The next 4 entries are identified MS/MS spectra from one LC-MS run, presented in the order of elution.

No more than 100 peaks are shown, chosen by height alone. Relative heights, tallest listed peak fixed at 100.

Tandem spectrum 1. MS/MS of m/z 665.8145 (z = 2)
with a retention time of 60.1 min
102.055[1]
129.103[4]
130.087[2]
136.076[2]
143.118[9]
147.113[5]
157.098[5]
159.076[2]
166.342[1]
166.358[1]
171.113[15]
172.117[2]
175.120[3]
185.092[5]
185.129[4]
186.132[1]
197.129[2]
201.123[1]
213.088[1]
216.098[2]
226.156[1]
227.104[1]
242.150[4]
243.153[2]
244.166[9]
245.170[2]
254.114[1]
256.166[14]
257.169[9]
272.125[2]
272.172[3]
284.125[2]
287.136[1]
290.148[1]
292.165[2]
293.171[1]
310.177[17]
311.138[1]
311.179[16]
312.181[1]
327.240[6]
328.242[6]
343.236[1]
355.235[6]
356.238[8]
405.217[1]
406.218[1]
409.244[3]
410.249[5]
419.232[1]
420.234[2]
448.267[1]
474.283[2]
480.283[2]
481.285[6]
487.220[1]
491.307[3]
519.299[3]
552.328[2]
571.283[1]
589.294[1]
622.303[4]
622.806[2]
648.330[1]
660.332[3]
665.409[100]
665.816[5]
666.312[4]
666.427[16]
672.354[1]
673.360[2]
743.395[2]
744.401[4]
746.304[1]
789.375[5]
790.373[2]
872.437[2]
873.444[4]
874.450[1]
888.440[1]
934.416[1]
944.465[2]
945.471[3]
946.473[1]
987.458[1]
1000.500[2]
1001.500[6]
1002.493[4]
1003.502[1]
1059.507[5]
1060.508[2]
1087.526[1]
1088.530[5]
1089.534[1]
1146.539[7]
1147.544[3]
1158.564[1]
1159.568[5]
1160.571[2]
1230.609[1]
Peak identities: 175.120 y1 +R; 290.148 y2 +D; 589.294 y5 +AVE; 660.332 y6 +A; 789.375 y7 +E; 888.440 y8 +V; 945.471 y9 +G; 1059.507 y11 +GG; 1146.539 y12 +S; 622.303 y13^2 +P; 185.092 b2 +SP; 272.125 b3 +S; 571.283 y5-18; 254.114 b3-18; 311.138 b4-18; 157.098 a2; 665.816 p^2; 102.055 Imm-E; 622.806 y13^2+i; 666.312 p^2+i; 790.373 y7+i; 946.473 y9+i; 1060.508 y11+i; 1147.544 y12+i
First choice: SPSGGGVEAAVEDR (prob. 0.99)
Probably mixed in: VAASGAEAAEEVPK, charge 2, m/z 664.84; its peaks: 147.113 y1; 171.113 b2; 242.150 b3; 244.166 y2; 343.236 y3; 672.354 y6; 743.395 y7; 872.437 y8; 1000.500 y10; 1087.526 y11; 1158.564 y12

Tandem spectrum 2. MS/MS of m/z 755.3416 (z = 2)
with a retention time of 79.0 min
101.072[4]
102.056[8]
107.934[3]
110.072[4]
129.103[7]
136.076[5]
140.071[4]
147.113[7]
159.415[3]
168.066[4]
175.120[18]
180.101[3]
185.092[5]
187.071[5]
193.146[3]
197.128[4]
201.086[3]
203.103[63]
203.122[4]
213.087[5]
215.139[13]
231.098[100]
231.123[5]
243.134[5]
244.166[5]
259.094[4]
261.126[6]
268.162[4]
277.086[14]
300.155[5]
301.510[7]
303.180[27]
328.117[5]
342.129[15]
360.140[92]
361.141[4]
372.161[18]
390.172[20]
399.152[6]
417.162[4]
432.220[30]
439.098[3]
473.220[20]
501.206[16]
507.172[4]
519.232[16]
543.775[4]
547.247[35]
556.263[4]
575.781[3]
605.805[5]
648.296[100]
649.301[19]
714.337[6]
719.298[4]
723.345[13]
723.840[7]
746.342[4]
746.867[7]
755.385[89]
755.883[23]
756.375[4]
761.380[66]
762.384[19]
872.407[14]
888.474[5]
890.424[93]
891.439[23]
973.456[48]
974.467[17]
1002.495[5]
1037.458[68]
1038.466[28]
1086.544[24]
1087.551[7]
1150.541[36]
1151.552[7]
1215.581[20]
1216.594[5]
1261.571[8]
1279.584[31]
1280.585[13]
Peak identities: 175.120 y1 +R; 303.180 y2 +Q; 432.220 y3 +E; 547.247 y4 +D; 648.296 y5 +T; 761.380 y6 +L; 890.424 y7 +E; 1037.458 y8 +M(ox); 519.232 y8^2; 1150.541 y9 +L; 575.781 y9^2; 1279.584 y10 +E; 231.098 b2 +TE; 360.140 b3 +E; 473.220 b4 +L; 872.407 y7-18; 973.456 y8-64; 1086.544 y9-64; 543.775 y9-64^2; 1215.581 y10-64; 1261.571 y10-18; 213.087 b2-18; 342.129 b3-18; 556.263 b5-64; 203.103 a2; 723.345 p-64^2; 746.342 p-18^2; 197.128 internal-LT-18; 215.139 internal-LT; 243.134 internal-EL; 259.094 internal-EE; 261.126 internal-LM(ox); 277.086 internal-M(ox)E; 372.161 internal-ELM(ox)-18; 390.172 internal-ELM(ox); 101.072 Imm-Q; 102.056 Imm-E; 361.141 b3+i; 649.301 y5+i; 723.840 p-64^2+i; 762.384 y6+i; 974.467 y8-64+i; 1038.466 y8+i; 1087.551 y9-64+i; 1151.552 y9+i; 1216.594 y10-64+i; 1280.585 y10+i
First choice: TEELM(ox)ELTDEQR (prob. 0.99)

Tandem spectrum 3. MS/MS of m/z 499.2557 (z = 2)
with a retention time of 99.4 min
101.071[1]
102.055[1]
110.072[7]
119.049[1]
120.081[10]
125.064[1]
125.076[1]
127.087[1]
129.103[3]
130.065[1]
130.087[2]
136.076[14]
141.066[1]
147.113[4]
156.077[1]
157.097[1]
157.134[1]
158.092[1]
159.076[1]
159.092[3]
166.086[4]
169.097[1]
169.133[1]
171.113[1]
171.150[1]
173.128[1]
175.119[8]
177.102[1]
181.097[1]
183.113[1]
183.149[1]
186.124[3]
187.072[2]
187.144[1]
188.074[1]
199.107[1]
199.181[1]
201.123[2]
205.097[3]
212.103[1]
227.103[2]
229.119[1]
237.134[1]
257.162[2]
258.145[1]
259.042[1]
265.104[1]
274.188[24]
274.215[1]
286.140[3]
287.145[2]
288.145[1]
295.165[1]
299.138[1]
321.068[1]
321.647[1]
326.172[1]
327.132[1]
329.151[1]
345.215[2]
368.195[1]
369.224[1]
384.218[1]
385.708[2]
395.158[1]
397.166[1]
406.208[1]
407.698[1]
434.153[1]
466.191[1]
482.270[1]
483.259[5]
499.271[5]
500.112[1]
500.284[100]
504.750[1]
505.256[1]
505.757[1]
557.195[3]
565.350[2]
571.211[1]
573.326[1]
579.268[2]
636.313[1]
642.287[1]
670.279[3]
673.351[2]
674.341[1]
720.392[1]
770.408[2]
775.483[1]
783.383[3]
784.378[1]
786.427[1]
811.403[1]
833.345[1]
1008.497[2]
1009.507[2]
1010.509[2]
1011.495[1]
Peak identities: 147.113 y1 +K; 345.215 y3 +PT; 573.326 y5 +LD; 720.392 y6 +F; 129.103 y1-18; 130.087 y1-17; 120.081 Imm-F; 136.076 Imm-Y
First choice: YNFLDPTK (prob. 0.90)

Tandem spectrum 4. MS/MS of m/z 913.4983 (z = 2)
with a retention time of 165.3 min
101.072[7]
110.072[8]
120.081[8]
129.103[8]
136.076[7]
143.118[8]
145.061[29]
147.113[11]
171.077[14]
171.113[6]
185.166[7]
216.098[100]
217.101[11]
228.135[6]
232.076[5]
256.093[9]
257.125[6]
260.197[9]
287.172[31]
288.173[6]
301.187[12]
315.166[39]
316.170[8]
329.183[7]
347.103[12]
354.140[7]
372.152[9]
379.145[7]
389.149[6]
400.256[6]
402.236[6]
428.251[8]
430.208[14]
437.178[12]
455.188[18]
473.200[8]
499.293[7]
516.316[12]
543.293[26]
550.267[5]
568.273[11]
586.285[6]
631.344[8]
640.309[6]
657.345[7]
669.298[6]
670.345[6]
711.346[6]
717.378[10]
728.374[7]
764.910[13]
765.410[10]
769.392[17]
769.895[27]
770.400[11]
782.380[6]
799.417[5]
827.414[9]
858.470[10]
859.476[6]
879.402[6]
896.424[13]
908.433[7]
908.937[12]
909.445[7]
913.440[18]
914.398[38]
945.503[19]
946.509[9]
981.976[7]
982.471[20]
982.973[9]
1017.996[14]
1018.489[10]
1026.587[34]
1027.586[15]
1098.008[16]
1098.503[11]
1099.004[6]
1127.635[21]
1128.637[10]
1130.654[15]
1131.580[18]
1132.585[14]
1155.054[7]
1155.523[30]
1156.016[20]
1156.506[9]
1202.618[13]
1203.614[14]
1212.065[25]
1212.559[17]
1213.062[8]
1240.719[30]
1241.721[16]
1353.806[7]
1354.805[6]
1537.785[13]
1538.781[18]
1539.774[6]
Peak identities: 147.113 y1 +K; 301.187 y3 +PG; 402.236 y4 +T; 717.378 y7 +SLD; 1026.587 y10 +PLV; 1127.635 y11 +T; 1240.719 y12 +L; 1353.806 y13 +I; 372.152 b3 +ENQ; 473.200 b4 +T; 586.285 b5 +I; 129.103 y1-18; 799.417 y8-17; 354.140 b3-18; 455.188 b4-18; 568.273 b5-18; 216.098 a2; 101.072 Imm-Q; 217.101 a2+i; 1027.586 y10+i; 1128.637 y11+i; 1241.721 y12+i; 1354.805 y13+i
First choice: ENQTILTPLVSLDTPGK (prob. 0.99)

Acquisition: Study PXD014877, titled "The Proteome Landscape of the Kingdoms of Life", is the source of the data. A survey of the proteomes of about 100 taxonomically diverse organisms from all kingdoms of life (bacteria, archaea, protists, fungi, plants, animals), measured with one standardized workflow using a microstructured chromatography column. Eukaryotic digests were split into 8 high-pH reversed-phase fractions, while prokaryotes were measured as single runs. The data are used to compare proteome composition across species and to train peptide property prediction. Proteins were digested with trypsin. Spectra were recorded on Q Exactive using HCD fragmentation.